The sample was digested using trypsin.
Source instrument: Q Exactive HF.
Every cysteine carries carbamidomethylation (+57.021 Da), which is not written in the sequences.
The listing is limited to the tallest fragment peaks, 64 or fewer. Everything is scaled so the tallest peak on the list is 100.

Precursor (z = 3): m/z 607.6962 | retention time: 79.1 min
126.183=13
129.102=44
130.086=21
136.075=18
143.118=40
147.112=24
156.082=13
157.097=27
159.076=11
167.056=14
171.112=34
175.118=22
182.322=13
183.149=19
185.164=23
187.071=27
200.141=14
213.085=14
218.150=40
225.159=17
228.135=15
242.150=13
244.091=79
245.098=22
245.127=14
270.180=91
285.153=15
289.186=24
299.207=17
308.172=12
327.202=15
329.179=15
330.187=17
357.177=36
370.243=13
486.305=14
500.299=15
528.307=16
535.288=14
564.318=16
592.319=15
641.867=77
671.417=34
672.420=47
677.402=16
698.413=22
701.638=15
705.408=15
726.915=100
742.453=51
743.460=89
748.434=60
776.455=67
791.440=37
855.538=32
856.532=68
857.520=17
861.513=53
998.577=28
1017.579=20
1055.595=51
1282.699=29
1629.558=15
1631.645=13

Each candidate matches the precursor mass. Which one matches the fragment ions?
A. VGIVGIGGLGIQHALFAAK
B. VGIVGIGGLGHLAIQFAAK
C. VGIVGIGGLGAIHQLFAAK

B (VGIVGIGGLGHLAIQFAAK). Number of matched b and y ions: 13 for A, 16 for B and 14 for C.

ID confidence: 99%
Marked peaks: y1+ = 147.112; y2+ = 218.150; y3+ = 289.186; y5+ = 564.318; y6+ = 677.402; y7+ = 748.434; y8+ = 861.513; y9+ = 998.577; y10+ = 1055.595; y10++ = 528.307; y13++ = 641.867; y14++ = 698.413; y15++ = 726.915; y16++ = 776.455; b2+ = 157.097; b3+ = 270.180; y1-NH3+ = 130.086; y2-H2O+ = 200.141; a2+ = 129.102; internal GI-CO = 143.118; internal GI = 171.112; internal GIG = 228.135; internal IQ = 242.150; internal GIGG = 285.153; internal LGH = 308.172; internal GIVG = 327.202
Probable co-eluting peptide: DAGLIAGLNVLR/2 at m/z 606.36, with y1+ = 175.118; b2+ = 187.071; b3+ = 244.091; b4+ = 357.177; y6+ = 671.417; y7+ = 742.453; y8+ = 855.538